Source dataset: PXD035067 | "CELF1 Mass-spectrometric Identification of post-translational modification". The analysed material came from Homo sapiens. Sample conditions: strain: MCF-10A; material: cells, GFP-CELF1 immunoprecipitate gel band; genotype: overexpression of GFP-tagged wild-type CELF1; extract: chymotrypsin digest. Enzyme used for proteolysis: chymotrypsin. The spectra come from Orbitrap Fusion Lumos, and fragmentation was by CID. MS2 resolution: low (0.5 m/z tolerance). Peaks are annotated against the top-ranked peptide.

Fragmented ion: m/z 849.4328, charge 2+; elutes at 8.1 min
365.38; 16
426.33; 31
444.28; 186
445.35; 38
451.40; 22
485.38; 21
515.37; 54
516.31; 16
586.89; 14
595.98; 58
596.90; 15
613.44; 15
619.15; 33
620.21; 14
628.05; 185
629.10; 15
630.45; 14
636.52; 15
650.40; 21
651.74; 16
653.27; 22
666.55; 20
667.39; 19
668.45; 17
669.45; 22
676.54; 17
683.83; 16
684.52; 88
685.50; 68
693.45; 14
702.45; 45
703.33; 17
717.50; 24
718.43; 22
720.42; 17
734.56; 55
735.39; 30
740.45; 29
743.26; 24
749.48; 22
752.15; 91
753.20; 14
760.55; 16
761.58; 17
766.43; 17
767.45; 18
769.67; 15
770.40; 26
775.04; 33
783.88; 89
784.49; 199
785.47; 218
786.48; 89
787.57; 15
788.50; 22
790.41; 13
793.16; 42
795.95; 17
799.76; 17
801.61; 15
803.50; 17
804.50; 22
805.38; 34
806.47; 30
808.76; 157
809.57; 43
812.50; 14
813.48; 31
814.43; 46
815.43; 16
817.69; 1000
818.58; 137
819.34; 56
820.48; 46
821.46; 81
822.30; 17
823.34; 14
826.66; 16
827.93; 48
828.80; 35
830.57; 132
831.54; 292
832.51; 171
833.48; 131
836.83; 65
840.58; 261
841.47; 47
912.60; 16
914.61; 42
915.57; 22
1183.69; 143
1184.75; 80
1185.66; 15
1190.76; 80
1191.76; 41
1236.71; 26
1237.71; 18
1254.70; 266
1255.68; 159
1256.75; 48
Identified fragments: 515.37 y4; 786.48 y6 +RD; 914.61 y7 +K; 1254.70 y10 +PNE; 628.05 y10++; 749.48 y12++ +KD; 444.28 b4; 784.49 b7 +PNE; 1183.69 b10 +KRD; 1236.71 y10-H2O; 426.33 b4-H2O; 783.88 b13++ or y13-H2O++; 840.58 prec-H2O++; 445.35 b4 isotope; 516.31 y4 isotope; 787.57 y6 isotope; 915.57 y7 isotope; 1184.75 b10 isotope; 1255.68 y10 isotope
Ranking:
1) LSKDPNEKRDHM[Oxidation]VL | secure
Mods: oxidation on M12
Chemical formula: C71H120N22O24S
Theoretical neutral mass: 1696.8567 Da
Precursor mass error: -3.3 ppm
Bond coverage: 5 of 13
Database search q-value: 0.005
Protein: Green fluorescent protein (GFP, P42212)
Protein positions: 207-220
Protein's organism: Aequorea victoria